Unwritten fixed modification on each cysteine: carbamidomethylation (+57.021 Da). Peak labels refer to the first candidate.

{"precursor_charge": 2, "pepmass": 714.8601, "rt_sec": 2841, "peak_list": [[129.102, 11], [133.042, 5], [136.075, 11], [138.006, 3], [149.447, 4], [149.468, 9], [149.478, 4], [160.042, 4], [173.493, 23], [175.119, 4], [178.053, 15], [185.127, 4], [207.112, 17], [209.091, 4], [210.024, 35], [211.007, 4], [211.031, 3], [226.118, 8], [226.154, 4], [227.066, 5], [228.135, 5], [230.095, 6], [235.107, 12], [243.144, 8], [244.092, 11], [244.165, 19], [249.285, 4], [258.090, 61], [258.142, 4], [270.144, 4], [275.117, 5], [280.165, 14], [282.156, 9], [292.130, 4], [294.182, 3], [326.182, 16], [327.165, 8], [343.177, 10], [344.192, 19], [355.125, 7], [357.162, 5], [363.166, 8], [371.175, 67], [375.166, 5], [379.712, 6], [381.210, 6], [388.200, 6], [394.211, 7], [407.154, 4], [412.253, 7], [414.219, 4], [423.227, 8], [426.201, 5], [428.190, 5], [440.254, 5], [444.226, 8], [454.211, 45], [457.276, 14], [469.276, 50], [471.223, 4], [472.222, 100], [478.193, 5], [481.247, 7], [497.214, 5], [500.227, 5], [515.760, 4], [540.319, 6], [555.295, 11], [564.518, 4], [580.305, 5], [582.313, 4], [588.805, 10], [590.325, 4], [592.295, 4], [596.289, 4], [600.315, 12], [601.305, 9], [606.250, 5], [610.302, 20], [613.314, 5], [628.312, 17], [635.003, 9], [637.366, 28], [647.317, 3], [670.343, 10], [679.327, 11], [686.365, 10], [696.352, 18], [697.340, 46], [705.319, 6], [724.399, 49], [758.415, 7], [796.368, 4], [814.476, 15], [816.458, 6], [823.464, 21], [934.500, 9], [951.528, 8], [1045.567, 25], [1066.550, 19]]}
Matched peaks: 244.165 = y2 +PK, 469.276 = y5 +PGA, 637.366 = y7 +PA, 724.399 = y8 +S, 823.464 = y9 +V, 951.528 = y10 +Q, 1066.550 = y11 +D, 235.107 = b2 +AY, 363.166 = b3 +Q, 478.193 = b4 +D, 606.250 = b5 +Q, 705.319 = b6 +V, 129.102 = y1-H2O, 226.154 = y2-H2O, 934.500 = y10-NH3, 588.805 = y12-H2O²⁺, 207.112 = a2, 226.118 = int APG, 394.211 = int PAPGA, 407.154 = int YQD, 471.223 = int QDQV, 136.075 = imm Y
Top candidate: AYQDQVSPAPGAPK [99%]
Precursor mass error: +0.8 ppm | Matched intensity: 26% | Backbone bonds with an ion: 8 of 13 | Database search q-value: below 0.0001 | From protein: Myocardin-related transcription factor A (Mrtfa, Q8K4J6) | Position in protein: 417-430 | Taxon: Mus musculus

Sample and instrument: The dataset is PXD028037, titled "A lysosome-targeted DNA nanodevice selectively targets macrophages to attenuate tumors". The origin of the sample is Mus musculus. Protease: trypsin. Mass spectrometer: Orbitrap Fusion Lumos. Fragmentation method: HCD.